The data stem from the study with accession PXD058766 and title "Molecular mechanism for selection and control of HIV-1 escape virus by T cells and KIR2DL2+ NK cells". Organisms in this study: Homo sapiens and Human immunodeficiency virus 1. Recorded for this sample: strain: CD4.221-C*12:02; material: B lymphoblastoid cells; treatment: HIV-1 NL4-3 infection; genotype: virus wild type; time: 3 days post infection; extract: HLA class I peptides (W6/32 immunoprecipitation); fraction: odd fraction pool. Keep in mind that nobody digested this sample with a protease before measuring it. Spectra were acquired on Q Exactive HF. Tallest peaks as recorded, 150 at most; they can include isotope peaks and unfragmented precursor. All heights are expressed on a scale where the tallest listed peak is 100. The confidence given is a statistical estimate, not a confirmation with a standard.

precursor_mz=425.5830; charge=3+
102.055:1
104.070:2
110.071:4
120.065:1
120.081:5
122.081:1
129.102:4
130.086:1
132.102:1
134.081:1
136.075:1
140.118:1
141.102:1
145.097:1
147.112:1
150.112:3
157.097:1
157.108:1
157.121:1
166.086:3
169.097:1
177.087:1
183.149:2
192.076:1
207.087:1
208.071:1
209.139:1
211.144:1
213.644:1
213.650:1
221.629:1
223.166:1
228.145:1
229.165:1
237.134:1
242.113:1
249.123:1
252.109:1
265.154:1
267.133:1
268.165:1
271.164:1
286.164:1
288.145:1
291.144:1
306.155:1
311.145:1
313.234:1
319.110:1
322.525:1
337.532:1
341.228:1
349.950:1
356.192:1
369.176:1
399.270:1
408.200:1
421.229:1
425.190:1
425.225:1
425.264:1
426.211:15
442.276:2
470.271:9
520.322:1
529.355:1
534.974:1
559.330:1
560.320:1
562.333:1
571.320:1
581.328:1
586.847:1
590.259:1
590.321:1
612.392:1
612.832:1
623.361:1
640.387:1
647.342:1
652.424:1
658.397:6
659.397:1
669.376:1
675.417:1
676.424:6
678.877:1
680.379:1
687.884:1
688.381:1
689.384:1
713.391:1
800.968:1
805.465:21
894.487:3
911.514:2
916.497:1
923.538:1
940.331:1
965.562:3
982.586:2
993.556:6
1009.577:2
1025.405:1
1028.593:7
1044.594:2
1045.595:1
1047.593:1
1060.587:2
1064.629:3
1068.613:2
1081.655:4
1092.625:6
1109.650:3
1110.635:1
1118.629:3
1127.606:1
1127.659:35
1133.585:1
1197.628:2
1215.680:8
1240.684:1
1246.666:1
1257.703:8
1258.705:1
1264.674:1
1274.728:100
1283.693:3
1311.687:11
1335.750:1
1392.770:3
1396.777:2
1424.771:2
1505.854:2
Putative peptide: RAIEERRVVF (99%)
Mods: none; Calculated monoisotopic mass: 1273.7255 Da; Matched intensity: 51%; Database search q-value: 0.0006
What each peak is:
m/z 102.055: immonium E
m/z 120.081: immonium F
m/z 166.086: y1
m/z 228.145: b2
m/z 265.154: y2
m/z 313.234: a3
m/z 341.228: b3
m/z 442.276: a4
m/z 470.271: b4
m/z 520.322: y4
m/z 676.424: y5
m/z 805.465: y6
m/z 894.487: b7-NH3
m/z 911.514: b7
m/z 916.497: y7-H2O
m/z 993.556: b8-NH3
m/z 1047.593: y8
m/z 1081.655: a9
m/z 1092.625: b9-NH3
m/z 1109.650: b9
m/z 1118.629: y9
m/z 1274.728: prec